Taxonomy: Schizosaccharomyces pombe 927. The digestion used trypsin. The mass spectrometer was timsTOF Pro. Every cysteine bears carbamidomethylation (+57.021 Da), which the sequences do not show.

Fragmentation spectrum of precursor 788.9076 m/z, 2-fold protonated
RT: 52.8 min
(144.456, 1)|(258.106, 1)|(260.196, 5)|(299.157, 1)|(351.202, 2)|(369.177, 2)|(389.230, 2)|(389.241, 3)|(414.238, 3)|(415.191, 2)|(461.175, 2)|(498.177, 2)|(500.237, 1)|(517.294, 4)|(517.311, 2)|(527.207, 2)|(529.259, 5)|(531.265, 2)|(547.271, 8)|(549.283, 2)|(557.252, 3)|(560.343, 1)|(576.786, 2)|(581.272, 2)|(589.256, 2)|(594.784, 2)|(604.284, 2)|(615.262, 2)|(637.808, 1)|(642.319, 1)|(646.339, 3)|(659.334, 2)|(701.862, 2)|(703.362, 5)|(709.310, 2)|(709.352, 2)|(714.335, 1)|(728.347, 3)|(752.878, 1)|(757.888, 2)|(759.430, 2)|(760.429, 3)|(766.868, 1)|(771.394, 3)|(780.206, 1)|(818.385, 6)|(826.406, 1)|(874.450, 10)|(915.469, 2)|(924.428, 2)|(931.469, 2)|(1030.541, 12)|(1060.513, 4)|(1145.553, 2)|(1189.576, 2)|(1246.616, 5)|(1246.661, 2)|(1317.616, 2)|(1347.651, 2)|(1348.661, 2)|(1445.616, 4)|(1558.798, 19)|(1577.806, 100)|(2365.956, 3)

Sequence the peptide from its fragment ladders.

Precursor m/z 788.9076, charge 2+, neutral mass 1575.801 Da.

The y-ion series, read from the C-terminus, with a start of 19.018 (water plus a proton):
y2 260.196: +241.178 = a gap, perhaps K + L/I
y3 389.241: +129.045 = E
y4 517.294: +128.053 = Q
y5 646.339: +129.045 = E
y6 759.430: +113.091 = L/I
y7 874.450: +115.020 = D
y? 1030.541: +156.091 = a gap, perhaps R, or G + V
y? 1145.553: +115.012 = D
y? 1246.616: +101.063 = T
y? 1347.651: +101.035 = T
Intact peptide (MH+) less the final y ion: 229.16 = a gap, perhaps K + T

b ladder from the N-terminus, baseline proton = 1.007:
b? 547.271: +546.264 = residues left unassigned
b? 604.284: +57.013 = G
b? 703.362: +99.078 = V
b? 818.385: +115.023 = D
b? 931.469: +113.084 = L/I
b? 1060.513: +129.044 = E
b? 1317.616: +257.103 = a gap, perhaps A + W, or C(+57.02) + P, or E + Q
Mass difference, last b ion to MH+ minus H2O: 241.18 = a gap, perhaps K + L/I

Partial sequence: [229.16 Da]TTDGVDLEQE[241.178 Da]. L stands for leucine or isoleucine, which have the same mass.

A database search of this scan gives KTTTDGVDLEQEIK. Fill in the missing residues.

KT accounts for the 229.16 gap (calc. 229.143).
IK accounts for the 241.178 gap (calc. 241.179).
The whole peptide comes to 1575.799 Da, against 1575.801 measured.

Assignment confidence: high, 99%
Explained peaks:
- y2, 260.196
- y3, 389.241
- b4-18, 414.238
- internal-LEQE, 500.237
- y4, 517.294
- b5-18, 529.259
- b5, 547.271
- b11(2+), 594.784
- b6, 604.284
- y5, 646.339
- b7, 703.362
- y6, 759.430
- b8, 818.385
- y7, 874.450
- b9, 931.469
- y9, 1030.541
- b10, 1060.513
- y10, 1145.553
- y11, 1246.616
- b12, 1317.616
- y12, 1347.651
- y12+i, 1348.661